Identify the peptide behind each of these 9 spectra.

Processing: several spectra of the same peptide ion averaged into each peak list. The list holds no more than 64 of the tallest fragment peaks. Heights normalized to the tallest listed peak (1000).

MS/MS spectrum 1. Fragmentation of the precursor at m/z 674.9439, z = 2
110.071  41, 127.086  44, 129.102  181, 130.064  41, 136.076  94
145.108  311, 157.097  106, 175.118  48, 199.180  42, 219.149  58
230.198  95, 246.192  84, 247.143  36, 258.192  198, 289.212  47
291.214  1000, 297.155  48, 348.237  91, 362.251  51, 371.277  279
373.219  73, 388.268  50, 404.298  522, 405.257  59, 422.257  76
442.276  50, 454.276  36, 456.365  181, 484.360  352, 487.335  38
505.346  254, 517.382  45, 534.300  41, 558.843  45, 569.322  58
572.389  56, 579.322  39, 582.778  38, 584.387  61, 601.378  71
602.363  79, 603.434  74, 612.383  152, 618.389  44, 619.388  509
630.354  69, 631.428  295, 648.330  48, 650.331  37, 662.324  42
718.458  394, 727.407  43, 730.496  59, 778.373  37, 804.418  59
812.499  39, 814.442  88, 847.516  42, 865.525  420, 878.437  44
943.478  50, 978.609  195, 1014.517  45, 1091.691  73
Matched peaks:
  145.108 whole tag
  219.149 internal FV-CO
  230.198 a1
  247.143 internal FV
  258.192 b1
  291.214 y1
  371.277 b2
  404.298 y2
  456.365 a3
  484.360 b3
  487.335 y3-H2O
  505.346 y3
  601.378 y4-H2O
  602.363 y4-NH3
  603.434 a4
  619.388 y4
  631.428 b4
  718.458 y5
  730.496 b5
  847.516 y6-H2O
  865.525 y6
  978.609 y7
  1091.691 y8
Call: [iTRAQ4plex]-IIIFVNTIK[iTRAQ4plex] (0.99)

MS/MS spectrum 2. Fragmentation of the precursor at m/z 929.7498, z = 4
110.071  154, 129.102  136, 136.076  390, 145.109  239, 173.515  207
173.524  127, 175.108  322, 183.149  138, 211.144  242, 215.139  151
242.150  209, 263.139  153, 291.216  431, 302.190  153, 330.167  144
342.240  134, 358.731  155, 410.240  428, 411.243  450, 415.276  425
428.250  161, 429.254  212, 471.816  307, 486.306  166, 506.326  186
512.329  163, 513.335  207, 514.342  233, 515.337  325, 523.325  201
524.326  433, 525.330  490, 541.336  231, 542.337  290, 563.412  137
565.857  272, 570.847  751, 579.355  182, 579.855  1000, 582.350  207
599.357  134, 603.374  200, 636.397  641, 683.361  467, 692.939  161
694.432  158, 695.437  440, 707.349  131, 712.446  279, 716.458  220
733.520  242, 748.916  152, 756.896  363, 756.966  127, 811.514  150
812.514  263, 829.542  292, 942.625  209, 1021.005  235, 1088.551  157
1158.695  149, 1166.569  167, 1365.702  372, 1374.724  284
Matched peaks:
  145.109 whole tag
  291.216 y1
  302.190 b3++
  330.167 internal ISE
  358.731 b4++
  415.276 b5++
  471.816 b6++
  506.326 b7-H2O++
  515.337 b7++
  563.412 y2
  570.847 b8-H2O++
  579.855 b8++
  603.374 b3
  636.397 b9++
  683.361 y9++
  692.939 b10++
  712.446 b11-H2O++
  716.458 b4
  733.520 y4
  756.896 y10++
  812.514 b5-NH3
  829.542 b5
  942.625 b6
  1021.005 y15++
  1158.695 b8
  1166.569 y18++
Call: [iTRAQ4plex]-K[iTRAQ4plex]ADIIISELLGSFGDNELFPEC[Carbamidomethyl]MDGIK[iTRAQ4plex]K[iTRAQ4plex] (0.99)

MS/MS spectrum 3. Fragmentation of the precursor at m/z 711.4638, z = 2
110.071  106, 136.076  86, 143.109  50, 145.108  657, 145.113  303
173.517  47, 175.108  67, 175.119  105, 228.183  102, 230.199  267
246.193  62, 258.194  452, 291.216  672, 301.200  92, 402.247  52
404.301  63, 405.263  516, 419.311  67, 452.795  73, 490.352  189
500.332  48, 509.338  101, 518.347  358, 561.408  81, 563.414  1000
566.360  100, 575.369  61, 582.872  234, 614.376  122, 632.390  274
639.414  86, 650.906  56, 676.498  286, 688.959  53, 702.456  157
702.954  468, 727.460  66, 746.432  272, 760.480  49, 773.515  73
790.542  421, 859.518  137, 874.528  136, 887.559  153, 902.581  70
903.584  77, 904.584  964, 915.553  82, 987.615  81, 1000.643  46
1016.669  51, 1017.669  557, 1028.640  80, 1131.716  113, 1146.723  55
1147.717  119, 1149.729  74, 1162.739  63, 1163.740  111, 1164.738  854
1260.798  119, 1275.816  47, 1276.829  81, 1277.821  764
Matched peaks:
  145.108 whole tag
  230.199 a1
  258.194 b1
  291.216 y1
  405.263 b2
  452.795 y5++
  490.352 a3
  500.332 b3-H2O
  509.338 y6++
  518.347 b3
  563.414 y2
  566.360 b7++
  582.872 y7++
  614.376 b4-H2O
  632.390 b4
  676.498 y3
  702.456 precursor-H2O++
  702.954 precursor-NH3++
  746.432 b5
  773.515 y4-NH3
  790.542 y4
  859.518 b6
  887.559 y5-NH3
  904.584 y5
  1000.643 y6-NH3
  1017.669 y6
  1131.716 b7
  1147.717 y7-NH3
  1164.738 y7
Call: [iTRAQ4plex]-IFINNIK[iTRAQ4plex]K[iTRAQ4plex] (0.99)

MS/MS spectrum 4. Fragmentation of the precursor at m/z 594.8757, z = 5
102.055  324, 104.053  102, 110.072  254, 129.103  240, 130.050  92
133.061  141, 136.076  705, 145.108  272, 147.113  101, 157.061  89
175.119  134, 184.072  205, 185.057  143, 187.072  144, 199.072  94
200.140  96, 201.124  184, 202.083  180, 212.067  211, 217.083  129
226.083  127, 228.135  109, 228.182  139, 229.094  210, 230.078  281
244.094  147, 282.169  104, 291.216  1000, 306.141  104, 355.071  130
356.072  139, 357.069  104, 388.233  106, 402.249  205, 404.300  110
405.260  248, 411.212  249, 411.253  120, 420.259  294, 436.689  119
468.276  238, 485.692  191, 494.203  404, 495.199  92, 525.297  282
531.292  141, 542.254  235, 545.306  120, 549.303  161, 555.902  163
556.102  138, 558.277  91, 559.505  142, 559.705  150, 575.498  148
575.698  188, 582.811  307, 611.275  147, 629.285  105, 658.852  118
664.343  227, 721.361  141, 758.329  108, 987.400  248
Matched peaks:
  102.055 immonium E
  104.053 immonium M
  110.072 immonium H
  136.076 immonium Y
  145.108 whole tag
  184.072 internal NS-H2O
  199.072 internal SE-H2O
  200.140 internal IN-CO
  202.083 internal NS
  217.083 internal SE
  226.083 internal EN-H2O
  228.135 internal IN
  229.094 internal NN
  230.078 internal ND
  244.094 internal EN
  282.169 b1
  291.216 y1
  306.141 b4-H2O++
  402.249 y2-H2O
  411.212 b2
  411.253 y4++
  420.259 y2
  436.689 b6++
  468.276 y5++
  485.692 b7-NH3++
  494.203 b7++
  525.297 y6++
  531.292 y3-H2O
  542.254 b3
  549.303 y3
  582.811 y7++
  611.275 b4-H2O
  629.285 b4
  664.343 y8++
  721.361 y9++
  758.329 b5
  987.400 b7
Call: [iTRAQ4plex]-HEMSENDINSNNNYDNNK[iTRAQ4plex]EEK[iTRAQ4plex] (0.99)

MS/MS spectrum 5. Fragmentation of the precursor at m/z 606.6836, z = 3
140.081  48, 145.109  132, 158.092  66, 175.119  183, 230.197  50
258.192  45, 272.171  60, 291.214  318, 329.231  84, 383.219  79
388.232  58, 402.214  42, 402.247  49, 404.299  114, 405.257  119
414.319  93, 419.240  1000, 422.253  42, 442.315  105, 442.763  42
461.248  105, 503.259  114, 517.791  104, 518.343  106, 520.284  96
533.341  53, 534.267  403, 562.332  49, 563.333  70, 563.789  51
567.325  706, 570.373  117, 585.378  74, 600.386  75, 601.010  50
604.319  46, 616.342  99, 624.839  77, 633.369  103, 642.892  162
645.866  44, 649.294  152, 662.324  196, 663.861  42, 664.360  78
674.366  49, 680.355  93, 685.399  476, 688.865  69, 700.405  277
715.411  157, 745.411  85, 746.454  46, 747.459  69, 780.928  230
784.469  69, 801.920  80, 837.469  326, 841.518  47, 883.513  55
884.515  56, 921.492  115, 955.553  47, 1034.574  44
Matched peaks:
  145.109 whole tag
  158.092 y1-NH3
  175.119 y1
  230.197 a1
  258.192 b1
  272.171 y2
  329.231 b2
  388.232 internal K[iTRAQ4plex]D
  402.214 y3-NH3
  414.319 a3
  419.240 y3
  442.315 b3
  461.248 y6++
  503.259 internal K[iTRAQ4plex]DD
  517.791 y7++
  534.267 y4
  567.325 y8++
  570.373 b4
  585.378 b8++
  600.386 internal DVIK[iTRAQ4plex]
  601.010 precursor-NH3+++
  616.342 internal IK[iTRAQ4plex]DD
  624.839 y9++
  642.892 b9++
  649.294 y5
  680.355 y10-NH3++
  685.399 b5
  688.865 y10++
  700.405 b10++
  745.411 y11++
  780.928 y12++
  784.469 b6
  921.492 y6
  1034.574 y7
Call: [iTRAQ4plex]-IALQDVIK[iTRAQ4plex]DDFPR (0.99)

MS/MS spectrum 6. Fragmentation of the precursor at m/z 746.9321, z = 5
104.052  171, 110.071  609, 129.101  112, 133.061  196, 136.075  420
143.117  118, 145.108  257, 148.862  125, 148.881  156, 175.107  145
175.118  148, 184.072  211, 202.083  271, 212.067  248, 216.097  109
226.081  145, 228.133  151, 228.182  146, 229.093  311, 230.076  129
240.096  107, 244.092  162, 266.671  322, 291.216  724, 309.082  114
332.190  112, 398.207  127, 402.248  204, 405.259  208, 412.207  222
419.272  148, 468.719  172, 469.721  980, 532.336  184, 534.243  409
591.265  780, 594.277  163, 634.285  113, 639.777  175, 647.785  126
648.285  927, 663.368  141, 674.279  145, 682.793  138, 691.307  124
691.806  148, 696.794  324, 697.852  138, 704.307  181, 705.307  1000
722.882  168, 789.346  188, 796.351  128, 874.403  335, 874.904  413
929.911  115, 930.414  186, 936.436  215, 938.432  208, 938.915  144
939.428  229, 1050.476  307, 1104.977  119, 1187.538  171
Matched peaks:
  104.052 immonium M
  110.071 immonium H
  145.108 whole tag
  184.072 internal SN-H2O
  202.083 internal SN
  216.097 internal EN-CO
  226.081 internal EN-H2O
  228.133 internal NI
  229.093 internal NN
  244.092 internal EN
  266.671 b2++
  291.216 y1
  332.190 b3++
  402.248 y2-NH3
  412.207 b4++
  419.272 y2
  468.719 y6++
  469.721 b5++
  532.336 b2
  534.243 b6++
  591.265 b7++
  594.277 y8++
  639.777 b8-NH3++
  648.285 b8++
  663.368 b3
  696.794 b9-NH3++
  705.307 b9++
  789.346 y11++
  796.351 b11-H2O++
  874.403 y13++
  874.904 y13++ 13C
  929.911 y14-H2O++
  930.414 y14-NH3++
  936.436 y6
  938.432 b5
  938.915 y14++
  939.428 y14++ 13C
  1050.476 y7
  1104.977 y17++
  1187.538 y8
Call: [iTRAQ4plex]-K[iTRAQ4plex]DMC[Carbamidomethyl]DENNNISNMEGIDQFHNC[Carbamidomethyl]NNEQK[iTRAQ4plex] (0.99)

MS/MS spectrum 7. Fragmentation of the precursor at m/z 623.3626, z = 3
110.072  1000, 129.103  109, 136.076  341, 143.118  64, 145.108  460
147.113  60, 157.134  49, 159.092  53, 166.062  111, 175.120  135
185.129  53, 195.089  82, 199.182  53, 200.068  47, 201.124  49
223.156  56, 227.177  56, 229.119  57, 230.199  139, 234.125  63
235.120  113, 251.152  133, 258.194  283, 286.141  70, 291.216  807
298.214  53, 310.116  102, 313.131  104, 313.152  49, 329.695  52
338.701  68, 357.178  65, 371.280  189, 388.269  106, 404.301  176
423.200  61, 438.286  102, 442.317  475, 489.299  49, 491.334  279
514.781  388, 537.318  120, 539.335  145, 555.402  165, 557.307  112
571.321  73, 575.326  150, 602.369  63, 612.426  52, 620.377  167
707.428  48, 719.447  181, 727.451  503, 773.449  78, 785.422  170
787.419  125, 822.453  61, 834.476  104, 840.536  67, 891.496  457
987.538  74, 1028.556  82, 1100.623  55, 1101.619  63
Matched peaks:
  110.072 immonium H
  145.108 whole tag
  157.134 internal IA-CO
  185.129 internal IA
  195.089 internal HG
  201.124 internal SL
  223.156 internal IH-CO
  229.119 internal DI
  230.199 a1
  251.152 internal IH
  258.194 b1
  286.141 internal IGD
  291.216 y1
  298.214 internal IAI
  310.116 internal HGD
  357.178 internal AIGD
  371.280 b2
  404.301 y2
  423.200 internal GDIH
  442.317 b3
  489.299 b8++
  491.334 y3
  514.781 y8++
  555.402 b4
  571.321 y9++
  575.326 b10++
  602.369 y4-H2O
  612.426 b5
  620.377 y4
  719.447 y5
  727.451 b6
  834.476 y6
  840.536 b7
  891.496 y7
  1028.556 y8
Call: [iTRAQ4plex]-IIAIGDIHGDVESLK[iTRAQ4plex] (0.99)

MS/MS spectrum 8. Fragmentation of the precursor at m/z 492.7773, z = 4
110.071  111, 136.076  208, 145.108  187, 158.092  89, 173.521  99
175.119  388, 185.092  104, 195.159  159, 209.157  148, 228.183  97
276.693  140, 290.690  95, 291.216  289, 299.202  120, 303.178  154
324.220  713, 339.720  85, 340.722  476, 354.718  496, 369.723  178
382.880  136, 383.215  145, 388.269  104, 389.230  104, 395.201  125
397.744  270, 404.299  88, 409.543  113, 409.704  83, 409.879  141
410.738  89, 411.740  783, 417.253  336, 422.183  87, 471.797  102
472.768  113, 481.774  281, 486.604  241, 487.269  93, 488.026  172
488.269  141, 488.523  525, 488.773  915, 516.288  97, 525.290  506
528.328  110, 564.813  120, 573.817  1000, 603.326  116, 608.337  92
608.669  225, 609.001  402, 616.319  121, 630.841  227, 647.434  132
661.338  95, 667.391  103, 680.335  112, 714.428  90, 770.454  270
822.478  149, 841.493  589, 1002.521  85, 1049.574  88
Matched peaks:
  136.076 immonium Y
  145.108 whole tag
  158.092 y1-NH3
  175.119 y1
  185.092 internal PS
  209.157 b1++
  290.690 b2++
  324.220 y4++
  354.718 b3++
  382.880 y9+++
  383.215 y9+++ 13C
  411.740 b4++
  417.253 y6++
  472.768 y7-H2O++
  481.774 y7++
  488.523 precursor-NH3++++
  488.773 precursor-NH3++++ 13C
  516.288 y8-H2O++
  525.290 y8++
  564.813 y9-H2O++
  573.817 y9++
  630.841 y10++
  647.434 y4
  661.338 b9++
  822.478 b4
  1049.574 y8
Call: [iTRAQ4plex]-K[iTRAQ4plex]YQNPSEADK[iTRAQ4plex]LSR (0.99)

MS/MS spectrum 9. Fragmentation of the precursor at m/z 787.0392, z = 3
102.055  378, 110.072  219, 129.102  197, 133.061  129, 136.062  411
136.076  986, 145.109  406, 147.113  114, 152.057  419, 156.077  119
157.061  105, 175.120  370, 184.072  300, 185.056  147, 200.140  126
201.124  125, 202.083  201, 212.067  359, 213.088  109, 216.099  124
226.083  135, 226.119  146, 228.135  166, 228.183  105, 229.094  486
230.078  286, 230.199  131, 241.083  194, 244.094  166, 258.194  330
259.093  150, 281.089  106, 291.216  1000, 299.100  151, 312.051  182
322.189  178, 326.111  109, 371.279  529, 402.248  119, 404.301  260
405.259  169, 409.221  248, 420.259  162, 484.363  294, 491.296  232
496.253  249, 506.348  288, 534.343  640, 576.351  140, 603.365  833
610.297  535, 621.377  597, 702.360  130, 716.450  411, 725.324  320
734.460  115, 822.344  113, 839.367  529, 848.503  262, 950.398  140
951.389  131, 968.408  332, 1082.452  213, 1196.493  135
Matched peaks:
  102.055 immonium E
  136.076 immonium Y
  145.109 whole tag
  175.120 y1
  184.072 internal NS-H2O
  200.140 internal IN-CO
  201.124 internal SI
  202.083 internal NS
  216.099 internal NE-CO
  226.083 internal NE-H2O
  228.135 internal IN
  229.094 internal NN
  230.078 internal ND
  230.199 a1
  244.094 internal NE
  258.194 b1
  322.189 y2
  371.279 b2
  409.221 y3
  496.253 y4
  506.348 a3
  534.343 b3
  603.365 b4-H2O
  610.297 y5
  621.377 b4
  716.450 b5-H2O
  725.324 y6
  734.460 b5
  822.344 y7-NH3
  839.367 y7
  848.503 b6
  950.398 y8-H2O
  951.389 y8-NH3
  968.408 y8
  1082.452 y9
  1196.493 y10
Call: [iTRAQ4plex]-ILYSINNSNNNENDNSSFR (0.99)

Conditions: The sample was sourced from Plasmodium falciparum. How were the ions fragmented? By HCD.